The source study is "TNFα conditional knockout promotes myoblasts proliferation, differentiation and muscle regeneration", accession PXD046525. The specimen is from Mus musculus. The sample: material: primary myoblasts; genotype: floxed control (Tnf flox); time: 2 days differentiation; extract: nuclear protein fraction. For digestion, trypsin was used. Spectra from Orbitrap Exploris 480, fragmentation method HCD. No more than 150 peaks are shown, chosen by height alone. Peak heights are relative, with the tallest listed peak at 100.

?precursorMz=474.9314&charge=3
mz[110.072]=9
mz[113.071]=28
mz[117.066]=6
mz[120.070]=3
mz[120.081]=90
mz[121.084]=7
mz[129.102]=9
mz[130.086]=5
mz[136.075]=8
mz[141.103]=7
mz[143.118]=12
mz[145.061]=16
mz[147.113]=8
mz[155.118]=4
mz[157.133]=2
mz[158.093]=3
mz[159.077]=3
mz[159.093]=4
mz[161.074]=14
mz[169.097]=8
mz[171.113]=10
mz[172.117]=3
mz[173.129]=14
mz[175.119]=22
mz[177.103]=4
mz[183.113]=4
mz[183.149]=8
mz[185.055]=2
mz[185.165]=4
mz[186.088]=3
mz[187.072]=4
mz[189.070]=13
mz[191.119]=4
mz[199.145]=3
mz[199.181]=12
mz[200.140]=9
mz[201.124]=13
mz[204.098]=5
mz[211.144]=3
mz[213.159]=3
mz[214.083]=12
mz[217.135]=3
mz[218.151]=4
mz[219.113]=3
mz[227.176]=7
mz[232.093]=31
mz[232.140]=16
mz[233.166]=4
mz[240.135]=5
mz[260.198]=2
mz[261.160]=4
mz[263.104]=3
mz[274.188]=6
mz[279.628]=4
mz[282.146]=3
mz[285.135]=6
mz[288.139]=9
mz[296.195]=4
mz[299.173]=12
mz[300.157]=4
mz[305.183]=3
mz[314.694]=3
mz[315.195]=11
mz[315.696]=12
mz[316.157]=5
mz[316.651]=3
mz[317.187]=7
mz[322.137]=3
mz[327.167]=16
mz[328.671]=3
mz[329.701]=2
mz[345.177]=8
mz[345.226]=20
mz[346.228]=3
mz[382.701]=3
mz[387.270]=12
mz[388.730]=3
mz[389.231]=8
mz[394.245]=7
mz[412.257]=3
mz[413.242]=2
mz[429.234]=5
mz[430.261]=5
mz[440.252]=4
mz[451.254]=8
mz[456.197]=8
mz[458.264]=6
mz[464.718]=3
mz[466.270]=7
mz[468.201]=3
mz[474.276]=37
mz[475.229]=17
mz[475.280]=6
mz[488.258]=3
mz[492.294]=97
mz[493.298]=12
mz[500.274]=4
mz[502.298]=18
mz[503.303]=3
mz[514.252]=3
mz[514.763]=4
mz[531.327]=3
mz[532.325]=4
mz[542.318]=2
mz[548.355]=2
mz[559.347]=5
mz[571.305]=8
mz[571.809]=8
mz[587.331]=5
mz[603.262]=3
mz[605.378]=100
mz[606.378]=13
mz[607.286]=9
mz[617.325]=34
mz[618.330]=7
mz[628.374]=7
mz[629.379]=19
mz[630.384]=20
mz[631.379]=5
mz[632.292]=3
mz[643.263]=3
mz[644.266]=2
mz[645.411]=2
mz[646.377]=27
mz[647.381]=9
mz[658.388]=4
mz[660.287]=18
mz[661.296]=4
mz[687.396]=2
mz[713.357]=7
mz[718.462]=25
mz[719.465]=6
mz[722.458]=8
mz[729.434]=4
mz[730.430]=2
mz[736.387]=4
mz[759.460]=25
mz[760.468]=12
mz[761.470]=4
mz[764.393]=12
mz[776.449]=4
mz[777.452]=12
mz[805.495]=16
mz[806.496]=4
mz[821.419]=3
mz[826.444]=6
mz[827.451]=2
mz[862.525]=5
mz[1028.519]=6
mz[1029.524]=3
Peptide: APIICVLGHVDTGK
Probability: 80%
Ion assignments:
- 110.072: imm(H)
- 129.102: y1-H2O
- 571.809: y11++ iso1
- 571.305: y11++
- 147.113: y1
- 169.097: b2
- 451.254: y13+++
- 141.103: a2
- 713.357: y7
- 826.444: y8
- 1028.519: y10
- 130.086: y1-NH3
- 514.763: y10++
- 305.183: y3
- 328.671: y6++
- 1029.524: y10 iso1
- 827.451: y8 iso1